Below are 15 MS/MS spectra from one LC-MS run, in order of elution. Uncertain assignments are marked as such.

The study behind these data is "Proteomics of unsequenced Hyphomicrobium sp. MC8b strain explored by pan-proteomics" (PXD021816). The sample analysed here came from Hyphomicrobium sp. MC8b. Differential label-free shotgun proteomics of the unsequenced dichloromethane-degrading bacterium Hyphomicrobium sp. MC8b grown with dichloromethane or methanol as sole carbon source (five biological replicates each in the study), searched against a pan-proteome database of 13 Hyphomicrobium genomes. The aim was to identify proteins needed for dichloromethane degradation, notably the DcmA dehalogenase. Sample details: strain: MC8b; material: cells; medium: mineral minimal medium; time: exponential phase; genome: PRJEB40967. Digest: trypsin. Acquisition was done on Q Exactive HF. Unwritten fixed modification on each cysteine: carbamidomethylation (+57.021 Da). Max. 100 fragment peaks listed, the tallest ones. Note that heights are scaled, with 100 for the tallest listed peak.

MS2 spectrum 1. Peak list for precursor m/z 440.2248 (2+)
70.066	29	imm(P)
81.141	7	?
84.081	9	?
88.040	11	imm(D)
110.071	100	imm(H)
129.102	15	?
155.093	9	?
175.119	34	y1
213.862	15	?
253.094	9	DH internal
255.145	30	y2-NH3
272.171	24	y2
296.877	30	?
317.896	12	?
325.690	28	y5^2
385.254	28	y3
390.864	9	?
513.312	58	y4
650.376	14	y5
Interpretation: NDHQLPR
Confidence in the match: good, 95%
Runners-up: none

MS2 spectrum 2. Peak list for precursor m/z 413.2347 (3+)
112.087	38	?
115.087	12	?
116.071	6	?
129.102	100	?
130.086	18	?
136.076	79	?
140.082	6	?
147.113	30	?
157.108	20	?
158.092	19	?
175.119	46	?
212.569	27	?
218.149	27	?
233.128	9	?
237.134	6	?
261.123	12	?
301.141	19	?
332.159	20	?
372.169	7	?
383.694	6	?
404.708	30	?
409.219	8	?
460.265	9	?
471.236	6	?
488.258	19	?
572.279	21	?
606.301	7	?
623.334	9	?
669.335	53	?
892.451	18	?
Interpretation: no confident match

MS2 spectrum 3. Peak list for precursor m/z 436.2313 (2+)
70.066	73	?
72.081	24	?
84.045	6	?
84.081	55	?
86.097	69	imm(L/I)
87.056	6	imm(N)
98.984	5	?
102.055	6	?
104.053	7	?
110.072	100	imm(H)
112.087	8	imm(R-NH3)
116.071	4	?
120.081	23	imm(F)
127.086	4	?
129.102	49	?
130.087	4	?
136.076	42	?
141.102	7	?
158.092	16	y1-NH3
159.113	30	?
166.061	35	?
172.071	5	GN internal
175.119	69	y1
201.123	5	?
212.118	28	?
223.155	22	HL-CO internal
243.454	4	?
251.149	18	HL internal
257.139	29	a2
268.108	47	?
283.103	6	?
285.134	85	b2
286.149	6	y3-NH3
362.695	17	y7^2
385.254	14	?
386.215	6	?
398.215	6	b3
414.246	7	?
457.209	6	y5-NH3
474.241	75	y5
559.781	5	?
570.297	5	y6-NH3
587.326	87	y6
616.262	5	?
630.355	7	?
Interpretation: FHLGNGAR
Confidence in the match: fair, 75%
Runners-up: none

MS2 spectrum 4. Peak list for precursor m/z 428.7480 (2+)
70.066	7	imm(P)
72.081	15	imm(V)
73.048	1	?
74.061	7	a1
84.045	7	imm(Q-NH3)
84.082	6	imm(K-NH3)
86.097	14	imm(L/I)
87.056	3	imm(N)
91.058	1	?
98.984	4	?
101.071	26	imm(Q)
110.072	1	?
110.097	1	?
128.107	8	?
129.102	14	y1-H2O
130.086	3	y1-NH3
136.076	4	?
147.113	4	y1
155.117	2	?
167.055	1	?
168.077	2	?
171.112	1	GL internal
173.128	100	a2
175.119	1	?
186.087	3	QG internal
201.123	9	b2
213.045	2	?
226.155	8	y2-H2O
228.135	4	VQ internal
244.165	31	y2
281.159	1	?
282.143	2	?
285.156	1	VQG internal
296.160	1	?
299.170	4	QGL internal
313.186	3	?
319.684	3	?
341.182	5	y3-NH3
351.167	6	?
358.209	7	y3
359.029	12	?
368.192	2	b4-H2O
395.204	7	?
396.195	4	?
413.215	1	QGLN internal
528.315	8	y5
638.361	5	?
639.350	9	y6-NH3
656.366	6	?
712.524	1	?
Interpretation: TVQGLNPK
Confidence in the match: good, 90%
Runners-up: none

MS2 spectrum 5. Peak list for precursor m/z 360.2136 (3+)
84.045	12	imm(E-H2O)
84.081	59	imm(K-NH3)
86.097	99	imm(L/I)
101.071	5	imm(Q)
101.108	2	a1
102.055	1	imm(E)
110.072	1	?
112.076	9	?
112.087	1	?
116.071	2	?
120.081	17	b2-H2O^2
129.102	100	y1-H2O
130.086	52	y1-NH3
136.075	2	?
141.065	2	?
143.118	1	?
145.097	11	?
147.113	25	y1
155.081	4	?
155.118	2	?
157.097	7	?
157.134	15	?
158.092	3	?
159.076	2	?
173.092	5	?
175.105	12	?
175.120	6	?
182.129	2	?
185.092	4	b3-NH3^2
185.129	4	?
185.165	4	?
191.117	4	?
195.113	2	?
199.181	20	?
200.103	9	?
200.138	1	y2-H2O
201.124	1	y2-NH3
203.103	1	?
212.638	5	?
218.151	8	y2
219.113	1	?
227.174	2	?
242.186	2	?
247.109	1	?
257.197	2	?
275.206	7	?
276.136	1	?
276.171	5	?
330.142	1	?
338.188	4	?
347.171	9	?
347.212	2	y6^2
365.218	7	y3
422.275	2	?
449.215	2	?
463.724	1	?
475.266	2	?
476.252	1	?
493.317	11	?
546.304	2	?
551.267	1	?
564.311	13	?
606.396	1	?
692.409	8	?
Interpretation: KQEKSLFAK
Confidence in the match: tentative, 50%
Runners-up: none

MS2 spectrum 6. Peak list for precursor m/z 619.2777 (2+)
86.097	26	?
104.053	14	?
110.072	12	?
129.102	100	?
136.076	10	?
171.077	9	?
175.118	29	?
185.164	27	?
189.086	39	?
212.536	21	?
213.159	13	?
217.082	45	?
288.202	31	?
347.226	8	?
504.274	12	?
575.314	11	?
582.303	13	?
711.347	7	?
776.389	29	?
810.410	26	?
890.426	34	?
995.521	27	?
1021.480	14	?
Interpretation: no peptide assigned

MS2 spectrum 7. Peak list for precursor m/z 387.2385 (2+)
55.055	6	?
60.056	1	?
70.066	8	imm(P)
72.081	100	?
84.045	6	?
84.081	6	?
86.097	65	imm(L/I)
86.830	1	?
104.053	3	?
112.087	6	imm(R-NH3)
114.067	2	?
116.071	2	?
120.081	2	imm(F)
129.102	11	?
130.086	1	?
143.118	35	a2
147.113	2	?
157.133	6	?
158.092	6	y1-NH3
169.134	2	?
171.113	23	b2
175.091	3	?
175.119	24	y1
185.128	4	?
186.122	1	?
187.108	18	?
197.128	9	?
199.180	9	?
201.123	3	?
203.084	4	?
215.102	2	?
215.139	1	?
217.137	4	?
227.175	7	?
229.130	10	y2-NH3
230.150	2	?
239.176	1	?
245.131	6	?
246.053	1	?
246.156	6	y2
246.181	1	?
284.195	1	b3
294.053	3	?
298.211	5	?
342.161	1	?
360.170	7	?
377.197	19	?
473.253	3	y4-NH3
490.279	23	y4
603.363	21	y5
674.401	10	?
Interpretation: LGIPFAR
Confidence in the match: tentative, 45%
Runners-up: none

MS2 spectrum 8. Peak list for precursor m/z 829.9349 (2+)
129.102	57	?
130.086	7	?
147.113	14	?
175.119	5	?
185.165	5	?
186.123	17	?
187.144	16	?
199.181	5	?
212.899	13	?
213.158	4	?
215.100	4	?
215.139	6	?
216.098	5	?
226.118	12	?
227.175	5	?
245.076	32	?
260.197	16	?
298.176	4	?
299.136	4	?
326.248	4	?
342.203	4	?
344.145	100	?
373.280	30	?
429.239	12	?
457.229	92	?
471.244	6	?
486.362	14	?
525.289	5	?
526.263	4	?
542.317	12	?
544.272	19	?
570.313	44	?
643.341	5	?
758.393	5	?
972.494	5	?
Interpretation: not identified

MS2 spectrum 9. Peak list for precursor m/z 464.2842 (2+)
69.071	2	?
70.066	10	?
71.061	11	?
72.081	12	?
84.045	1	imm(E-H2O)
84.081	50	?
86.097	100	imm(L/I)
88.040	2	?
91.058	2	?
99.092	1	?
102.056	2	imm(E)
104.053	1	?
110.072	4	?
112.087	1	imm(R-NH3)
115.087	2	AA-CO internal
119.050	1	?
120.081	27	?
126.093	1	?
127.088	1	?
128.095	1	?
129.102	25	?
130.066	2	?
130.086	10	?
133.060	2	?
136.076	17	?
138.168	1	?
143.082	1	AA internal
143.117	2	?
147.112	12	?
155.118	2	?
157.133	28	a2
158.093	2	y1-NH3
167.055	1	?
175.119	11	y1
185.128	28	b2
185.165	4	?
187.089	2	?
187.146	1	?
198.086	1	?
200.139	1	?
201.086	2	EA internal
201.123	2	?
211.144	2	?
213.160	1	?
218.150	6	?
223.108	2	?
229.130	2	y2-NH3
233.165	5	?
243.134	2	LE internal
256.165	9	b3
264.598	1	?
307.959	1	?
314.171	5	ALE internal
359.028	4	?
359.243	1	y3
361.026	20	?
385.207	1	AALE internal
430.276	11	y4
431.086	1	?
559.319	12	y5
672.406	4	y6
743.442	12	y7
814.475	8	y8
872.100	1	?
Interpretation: IAALEALAR
Confidence in the match: firm, 98%
Runners-up: none

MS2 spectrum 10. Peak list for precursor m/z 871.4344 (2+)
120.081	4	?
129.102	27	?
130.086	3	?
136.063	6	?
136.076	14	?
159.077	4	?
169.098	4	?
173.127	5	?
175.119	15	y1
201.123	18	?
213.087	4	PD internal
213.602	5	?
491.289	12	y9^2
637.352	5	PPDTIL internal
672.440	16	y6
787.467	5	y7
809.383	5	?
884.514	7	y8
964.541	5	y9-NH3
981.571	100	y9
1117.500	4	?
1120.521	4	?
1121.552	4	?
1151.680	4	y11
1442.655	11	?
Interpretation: SSEDDGGLPPDTILVAR
Confidence in the match: good, 90%
Runners-up: none

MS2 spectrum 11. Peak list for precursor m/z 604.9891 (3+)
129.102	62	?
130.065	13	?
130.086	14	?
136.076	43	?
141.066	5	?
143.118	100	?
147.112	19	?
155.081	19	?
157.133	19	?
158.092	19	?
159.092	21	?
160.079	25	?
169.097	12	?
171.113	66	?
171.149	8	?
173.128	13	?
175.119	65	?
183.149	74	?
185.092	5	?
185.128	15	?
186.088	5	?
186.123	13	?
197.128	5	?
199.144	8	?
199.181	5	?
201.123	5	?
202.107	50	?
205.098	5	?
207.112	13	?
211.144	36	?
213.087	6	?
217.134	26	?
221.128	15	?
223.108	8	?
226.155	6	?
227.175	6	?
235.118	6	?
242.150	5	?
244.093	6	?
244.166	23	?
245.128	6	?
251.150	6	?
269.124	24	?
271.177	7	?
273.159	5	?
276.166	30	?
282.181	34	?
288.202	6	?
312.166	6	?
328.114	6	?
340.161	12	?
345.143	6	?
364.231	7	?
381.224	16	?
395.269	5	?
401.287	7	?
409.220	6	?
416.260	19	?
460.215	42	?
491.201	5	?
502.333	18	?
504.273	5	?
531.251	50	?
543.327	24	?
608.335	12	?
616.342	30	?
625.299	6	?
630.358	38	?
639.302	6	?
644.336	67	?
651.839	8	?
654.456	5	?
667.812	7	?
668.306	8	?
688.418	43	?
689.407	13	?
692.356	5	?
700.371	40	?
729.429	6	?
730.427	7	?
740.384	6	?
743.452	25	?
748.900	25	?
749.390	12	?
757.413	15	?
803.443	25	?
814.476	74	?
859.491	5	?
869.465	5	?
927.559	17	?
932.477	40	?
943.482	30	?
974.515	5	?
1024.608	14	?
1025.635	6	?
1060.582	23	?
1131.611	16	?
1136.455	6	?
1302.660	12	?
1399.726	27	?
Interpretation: unassigned

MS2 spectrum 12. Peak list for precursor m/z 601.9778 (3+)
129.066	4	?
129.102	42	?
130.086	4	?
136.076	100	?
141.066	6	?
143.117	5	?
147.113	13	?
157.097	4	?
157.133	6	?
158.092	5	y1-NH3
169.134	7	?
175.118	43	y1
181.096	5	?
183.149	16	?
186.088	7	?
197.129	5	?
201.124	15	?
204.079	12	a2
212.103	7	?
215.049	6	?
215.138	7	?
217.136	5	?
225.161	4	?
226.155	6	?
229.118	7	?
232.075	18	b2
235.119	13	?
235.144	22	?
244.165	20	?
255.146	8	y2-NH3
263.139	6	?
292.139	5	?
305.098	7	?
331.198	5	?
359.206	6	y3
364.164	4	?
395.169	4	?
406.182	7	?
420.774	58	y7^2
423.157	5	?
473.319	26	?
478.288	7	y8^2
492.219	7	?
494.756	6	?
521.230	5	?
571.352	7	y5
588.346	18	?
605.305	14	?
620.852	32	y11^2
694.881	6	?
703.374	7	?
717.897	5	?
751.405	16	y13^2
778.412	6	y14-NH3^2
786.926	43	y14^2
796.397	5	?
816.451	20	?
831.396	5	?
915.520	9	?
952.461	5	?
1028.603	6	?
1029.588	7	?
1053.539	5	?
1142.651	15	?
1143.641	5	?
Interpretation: ACANFGLDDLRLVSPR
Confidence in the match: firm, 98%
Runners-up: none

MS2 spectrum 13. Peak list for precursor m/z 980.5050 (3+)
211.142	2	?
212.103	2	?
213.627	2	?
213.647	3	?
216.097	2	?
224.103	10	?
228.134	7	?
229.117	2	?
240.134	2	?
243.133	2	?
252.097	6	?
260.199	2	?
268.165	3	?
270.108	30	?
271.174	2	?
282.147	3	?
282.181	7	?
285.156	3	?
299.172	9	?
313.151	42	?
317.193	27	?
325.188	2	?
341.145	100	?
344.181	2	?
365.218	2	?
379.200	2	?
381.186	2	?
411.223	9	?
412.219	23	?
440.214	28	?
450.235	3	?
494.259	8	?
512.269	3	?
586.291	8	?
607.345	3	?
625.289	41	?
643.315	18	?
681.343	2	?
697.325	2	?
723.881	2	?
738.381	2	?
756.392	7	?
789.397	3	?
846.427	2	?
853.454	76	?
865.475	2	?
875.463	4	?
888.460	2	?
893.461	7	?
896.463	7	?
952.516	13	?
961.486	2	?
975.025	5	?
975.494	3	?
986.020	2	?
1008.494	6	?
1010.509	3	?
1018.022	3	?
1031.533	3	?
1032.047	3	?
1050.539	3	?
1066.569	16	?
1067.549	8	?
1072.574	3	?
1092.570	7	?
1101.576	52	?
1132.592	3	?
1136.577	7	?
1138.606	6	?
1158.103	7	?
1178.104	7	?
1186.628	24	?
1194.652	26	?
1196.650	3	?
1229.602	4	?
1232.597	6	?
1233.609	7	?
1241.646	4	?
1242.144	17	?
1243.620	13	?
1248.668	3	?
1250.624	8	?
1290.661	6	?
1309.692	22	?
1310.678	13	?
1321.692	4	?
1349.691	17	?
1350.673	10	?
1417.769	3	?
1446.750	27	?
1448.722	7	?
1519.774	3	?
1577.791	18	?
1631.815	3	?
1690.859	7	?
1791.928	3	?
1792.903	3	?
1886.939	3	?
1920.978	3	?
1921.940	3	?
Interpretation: no peptide assigned

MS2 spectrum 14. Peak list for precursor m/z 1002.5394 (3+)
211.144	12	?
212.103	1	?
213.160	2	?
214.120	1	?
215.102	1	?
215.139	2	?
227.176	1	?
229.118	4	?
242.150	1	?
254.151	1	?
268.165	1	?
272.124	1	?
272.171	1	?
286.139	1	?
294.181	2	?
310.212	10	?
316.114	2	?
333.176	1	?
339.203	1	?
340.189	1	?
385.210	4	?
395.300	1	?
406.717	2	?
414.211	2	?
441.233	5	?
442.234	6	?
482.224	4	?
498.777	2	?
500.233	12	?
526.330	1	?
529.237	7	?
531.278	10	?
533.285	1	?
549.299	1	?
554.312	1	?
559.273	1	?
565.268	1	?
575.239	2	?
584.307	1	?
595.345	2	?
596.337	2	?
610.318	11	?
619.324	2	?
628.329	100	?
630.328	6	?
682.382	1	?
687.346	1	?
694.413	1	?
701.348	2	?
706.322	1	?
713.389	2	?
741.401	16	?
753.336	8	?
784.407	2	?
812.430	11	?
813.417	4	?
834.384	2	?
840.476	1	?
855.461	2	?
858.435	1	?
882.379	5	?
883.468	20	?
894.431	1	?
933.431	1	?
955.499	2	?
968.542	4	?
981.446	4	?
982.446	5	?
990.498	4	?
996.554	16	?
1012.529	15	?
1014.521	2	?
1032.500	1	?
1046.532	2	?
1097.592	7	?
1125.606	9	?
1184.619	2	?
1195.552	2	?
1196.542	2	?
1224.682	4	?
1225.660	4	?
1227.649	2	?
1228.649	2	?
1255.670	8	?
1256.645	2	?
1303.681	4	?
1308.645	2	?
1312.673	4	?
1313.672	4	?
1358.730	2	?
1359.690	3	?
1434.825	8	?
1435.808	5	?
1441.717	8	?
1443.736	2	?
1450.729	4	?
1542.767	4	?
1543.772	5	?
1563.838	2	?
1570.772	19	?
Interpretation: unknown

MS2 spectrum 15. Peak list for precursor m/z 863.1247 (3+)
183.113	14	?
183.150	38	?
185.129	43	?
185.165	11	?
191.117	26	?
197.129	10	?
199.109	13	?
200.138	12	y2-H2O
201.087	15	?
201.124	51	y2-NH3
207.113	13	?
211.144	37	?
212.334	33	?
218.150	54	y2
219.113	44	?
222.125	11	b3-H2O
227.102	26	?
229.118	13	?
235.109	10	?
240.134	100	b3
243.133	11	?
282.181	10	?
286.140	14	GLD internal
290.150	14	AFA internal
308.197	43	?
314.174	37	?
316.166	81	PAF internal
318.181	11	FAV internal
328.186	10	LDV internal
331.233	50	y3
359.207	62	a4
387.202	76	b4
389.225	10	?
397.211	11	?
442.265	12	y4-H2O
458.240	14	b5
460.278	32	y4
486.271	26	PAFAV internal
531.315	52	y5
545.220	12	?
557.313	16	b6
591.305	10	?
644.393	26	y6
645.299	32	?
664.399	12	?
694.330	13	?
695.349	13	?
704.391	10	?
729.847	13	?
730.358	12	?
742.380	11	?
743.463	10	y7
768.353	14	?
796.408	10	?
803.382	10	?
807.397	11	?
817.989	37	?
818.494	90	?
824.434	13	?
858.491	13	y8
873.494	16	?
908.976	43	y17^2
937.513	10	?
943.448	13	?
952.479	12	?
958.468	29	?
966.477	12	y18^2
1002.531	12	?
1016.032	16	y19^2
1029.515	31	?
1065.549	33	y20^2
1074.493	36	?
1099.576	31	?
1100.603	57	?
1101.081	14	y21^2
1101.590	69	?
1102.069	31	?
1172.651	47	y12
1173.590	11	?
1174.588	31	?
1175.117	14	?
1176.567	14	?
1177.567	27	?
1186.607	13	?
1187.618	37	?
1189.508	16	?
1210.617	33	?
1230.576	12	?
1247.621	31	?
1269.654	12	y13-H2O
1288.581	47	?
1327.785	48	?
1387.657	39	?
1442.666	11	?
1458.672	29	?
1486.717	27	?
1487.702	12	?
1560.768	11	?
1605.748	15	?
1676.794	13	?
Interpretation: APAFAVVDMRLEDGSGLDVIAELAK
Confidence in the match: good, 90%
Runners-up: none